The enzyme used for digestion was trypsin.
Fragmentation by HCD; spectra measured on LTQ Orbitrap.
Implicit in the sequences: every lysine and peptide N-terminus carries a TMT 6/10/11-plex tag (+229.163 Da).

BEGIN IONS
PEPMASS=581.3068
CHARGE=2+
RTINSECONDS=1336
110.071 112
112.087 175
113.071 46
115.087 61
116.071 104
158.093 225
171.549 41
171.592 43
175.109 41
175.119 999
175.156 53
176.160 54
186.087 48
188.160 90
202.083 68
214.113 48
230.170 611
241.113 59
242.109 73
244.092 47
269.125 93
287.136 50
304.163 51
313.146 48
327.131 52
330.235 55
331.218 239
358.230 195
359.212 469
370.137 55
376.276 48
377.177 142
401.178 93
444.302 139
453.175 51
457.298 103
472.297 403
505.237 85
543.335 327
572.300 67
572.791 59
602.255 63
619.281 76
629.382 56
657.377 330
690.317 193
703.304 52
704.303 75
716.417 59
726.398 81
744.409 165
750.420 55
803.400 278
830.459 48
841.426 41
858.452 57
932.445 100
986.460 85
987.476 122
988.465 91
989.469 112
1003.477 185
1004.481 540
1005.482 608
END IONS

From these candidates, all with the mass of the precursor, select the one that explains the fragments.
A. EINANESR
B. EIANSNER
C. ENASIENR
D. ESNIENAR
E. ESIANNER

EIANSNER, choice B.

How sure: confident
Peak annotations: y1 (175.12); y2 (304.16); y4 (505.24); y5 (619.28); y6 (690.32); y7 (803.40); b1 (359.21); b2 (472.30); b3 (543.34); b4 (657.38); b5 (744.41); b6 (858.45); y1-NH3 (158.09); y2-NH3 (287.14); y3-NH3 (401.18); y5-NH3 (602.26); b5-H2O (726.40); b6-NH3 (841.43); a1 (331.22); a2 (444.30); a4 (629.38); a5 (716.42); a6 (830.46); precursor-H2O^2+ (572.30); precursor-NH3^2+ (572.79); internal AN (186.09); internal NS (202.08); internal NE (244.09); immonium R-NH3 (112.09); cleaved tag (230.17)